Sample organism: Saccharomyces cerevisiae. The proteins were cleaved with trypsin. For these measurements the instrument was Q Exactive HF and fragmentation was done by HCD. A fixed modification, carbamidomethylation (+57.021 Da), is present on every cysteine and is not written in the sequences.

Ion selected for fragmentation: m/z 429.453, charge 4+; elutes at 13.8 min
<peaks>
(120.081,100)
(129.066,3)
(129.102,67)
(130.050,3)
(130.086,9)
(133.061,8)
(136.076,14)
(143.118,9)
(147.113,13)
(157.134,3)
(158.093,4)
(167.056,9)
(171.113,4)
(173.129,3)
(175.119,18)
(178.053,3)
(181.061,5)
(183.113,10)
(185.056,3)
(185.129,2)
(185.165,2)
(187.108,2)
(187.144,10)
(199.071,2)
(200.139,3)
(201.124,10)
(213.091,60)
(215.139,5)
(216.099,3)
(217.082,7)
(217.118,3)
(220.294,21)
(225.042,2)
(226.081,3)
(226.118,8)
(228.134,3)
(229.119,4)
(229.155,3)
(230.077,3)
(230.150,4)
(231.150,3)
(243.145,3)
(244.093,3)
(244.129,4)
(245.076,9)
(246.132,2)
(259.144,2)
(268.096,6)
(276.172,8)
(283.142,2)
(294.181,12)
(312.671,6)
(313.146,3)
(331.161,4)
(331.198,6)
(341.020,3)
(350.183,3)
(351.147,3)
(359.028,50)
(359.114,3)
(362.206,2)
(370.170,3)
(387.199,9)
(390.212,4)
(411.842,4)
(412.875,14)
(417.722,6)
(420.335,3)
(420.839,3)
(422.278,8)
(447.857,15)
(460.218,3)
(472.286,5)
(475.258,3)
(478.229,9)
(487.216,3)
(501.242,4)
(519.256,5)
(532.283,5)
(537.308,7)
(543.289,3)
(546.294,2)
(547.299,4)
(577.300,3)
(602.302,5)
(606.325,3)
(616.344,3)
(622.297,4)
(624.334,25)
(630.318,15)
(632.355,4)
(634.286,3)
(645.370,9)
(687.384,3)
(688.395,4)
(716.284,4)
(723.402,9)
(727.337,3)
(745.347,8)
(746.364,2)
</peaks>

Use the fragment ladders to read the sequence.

Precursor neutral mass is 1713.783 Da (m/z 429.453, charge state 4+).

y ladder as read from the C-terminus, with water plus a proton (19.018) as the base:
y1 147.113: +128.095 = K
y2 294.181: +147.068 = F
y3 422.278: +128.097 = K
y4 537.308: +115.030 = D
y5 624.334: +87.026 = S
y6 723.402: +99.068 = V
What is left from the last y ion to MH+: 991.39 = an unresolved gap

b series, read from the N-terminus, beginning at a proton (1.007):
b2 276.172: +275.165 = a gap that could be F + K
b3 390.212: +114.040 = N
b4 519.256: +129.044 = E
b5 634.286: +115.030 = D

The complement of y 723.402 lies 358.11 from b 634.286: an unresolved gap

Partial sequence: [275.165 Da]NED[358.11 Da]VSDKFK.

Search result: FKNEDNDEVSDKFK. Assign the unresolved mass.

FK accounts for the 275.165 gap (calc. 275.163).
NDE accounts for the 358.11 gap (calc. 358.112).
Its calculated mass is 1713.785 Da, and the precursor gives 1713.783.

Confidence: near certain, 99%
Annotated peaks: imm F at 120.081; y1-H2O at 129.102; y1-NH3 at 130.086; y1 at 147.113; b2-NH3 at 259.144; b2 at 276.172; y2 at 294.181; y5 2+ at 312.671; internal SDK at 331.161; y6 2+ at 362.206; b3 at 390.212; y7-H2O 2+ at 417.722; y3 at 422.278; internal SDKF at 478.229; internal KNED at 487.216; b4-H2O at 501.242; b4 at 519.256; y4 at 537.308; y5-H2O at 606.325; y5 at 624.334; b5 at 634.286; y6 at 723.402